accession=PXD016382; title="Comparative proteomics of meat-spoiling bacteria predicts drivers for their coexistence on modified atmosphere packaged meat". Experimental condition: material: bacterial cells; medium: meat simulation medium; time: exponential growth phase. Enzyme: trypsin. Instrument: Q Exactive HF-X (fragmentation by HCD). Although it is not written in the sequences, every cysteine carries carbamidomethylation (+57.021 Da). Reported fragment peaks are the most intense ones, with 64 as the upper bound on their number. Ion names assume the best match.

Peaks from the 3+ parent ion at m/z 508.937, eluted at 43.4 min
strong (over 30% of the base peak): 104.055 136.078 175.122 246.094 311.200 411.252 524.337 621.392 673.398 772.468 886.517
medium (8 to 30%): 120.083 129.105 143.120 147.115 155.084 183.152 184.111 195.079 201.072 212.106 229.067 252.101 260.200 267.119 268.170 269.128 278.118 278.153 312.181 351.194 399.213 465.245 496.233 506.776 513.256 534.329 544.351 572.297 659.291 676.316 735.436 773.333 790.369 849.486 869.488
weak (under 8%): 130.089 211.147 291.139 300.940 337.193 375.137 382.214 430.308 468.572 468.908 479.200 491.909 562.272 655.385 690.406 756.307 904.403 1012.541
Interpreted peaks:
- 175.122: y1 +R
- 312.181: y2 +H
- 411.252: y3 +V
- 524.337: y4 +I
- 621.392: y5 +P
- 311.200: y5^2+
- 735.436: y6 +N
- 849.486: y7 +N
- 1012.541: y8 +Y
- 506.776: y8^2+
- 572.297: y9^2+ +M
- 212.106: b2 +NP
- 269.128: b3 +G
- 382.214: b4 +I
- 513.256: b5 +M
- 676.316: b6 +Y
- 790.369: b7 +N
- 904.403: b8 +N
- 195.079: b2-NH3
- 252.101: b3-NH3
- 496.233: b5-NH3
- 659.291: b6-NH3
- 773.333: b7-NH3
- 184.111: a2
- 155.084: internal PG
- 183.152: internal PI-CO
- 211.147: internal PI
- 268.170: internal PGI
- 278.118: internal YN
- 399.213: internal PGIM
- 104.055: imm M
- 136.078: imm Y
Top candidate: NPGIMYNNPIVHR
Match confidence: 0.99
Runners-up: nothing close
Modified residues: none
Chemical formula: C67H105N21O18S
Theoretical neutral mass: 1523.7667 Da
Explained intensity: 61%
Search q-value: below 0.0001
Species: Carnobacterium divergens
Residues whose order the peaks leave open: N1-P2
Likely interfering peptide: MNVENGLLK [z=2] - y1 147.115, b2 246.094, y2 260.200, y4 430.308, y5 544.351, y6 673.398, y7 772.468, y8 886.517